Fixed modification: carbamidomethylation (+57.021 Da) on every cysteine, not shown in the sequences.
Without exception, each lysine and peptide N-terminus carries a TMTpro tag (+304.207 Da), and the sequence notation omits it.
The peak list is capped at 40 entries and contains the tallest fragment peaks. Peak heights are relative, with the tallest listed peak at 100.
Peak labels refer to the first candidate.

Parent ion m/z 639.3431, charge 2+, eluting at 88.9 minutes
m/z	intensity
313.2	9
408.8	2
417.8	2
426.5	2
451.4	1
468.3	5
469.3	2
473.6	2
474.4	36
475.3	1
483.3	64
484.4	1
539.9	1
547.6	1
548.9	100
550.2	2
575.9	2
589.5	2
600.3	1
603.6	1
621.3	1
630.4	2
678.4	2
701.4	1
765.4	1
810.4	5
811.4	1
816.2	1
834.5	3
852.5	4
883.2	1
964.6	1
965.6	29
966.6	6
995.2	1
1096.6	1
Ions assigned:
* 313.2 = y2
* 810.4 = y7
* 468.3 = b1
* 678.4 = b3
* 765.4 = b4
* 852.5 = b5
* 965.6 = b6
* 1096.6 = b7
* 834.5 = b5-H2O
* 469.3 = b1 13C
* 811.4 = y7 13C
* 966.6 = b6 13C
Possible identities:
1. YPLSSLMY (0.99)
Mods: only the fixed ones; Formula: C54[13C]7H93N9[15N]2O16S; Monoisotopic mass: 1276.6698 Da; Precursor error: +1.4 ppm; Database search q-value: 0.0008; Protein: Soluble lamin-associated protein of 75 kDa (FAM169A, Q9Y6X4); Species: Homo sapiens; Neutral mass: 1276.672 Da

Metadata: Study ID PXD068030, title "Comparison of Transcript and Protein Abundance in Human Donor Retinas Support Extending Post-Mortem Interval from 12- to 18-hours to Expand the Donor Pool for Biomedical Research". Species sampled: Homo sapiens. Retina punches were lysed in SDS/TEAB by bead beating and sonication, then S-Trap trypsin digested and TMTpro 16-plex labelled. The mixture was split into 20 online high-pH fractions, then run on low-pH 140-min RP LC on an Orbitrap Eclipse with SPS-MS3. Sample conditions: material: retina (macular punch inferior to fovea); mixed in multiplex: post-mortem interval 12 h and 18 h, 7 donors; fraction: high pH fraction 30% acetonitrile. Digestion of the proteins employed trypsin. Spectra from Orbitrap Eclipse, fragmentation method CID. The fragment scans are low resolution (about ±0.5 m/z).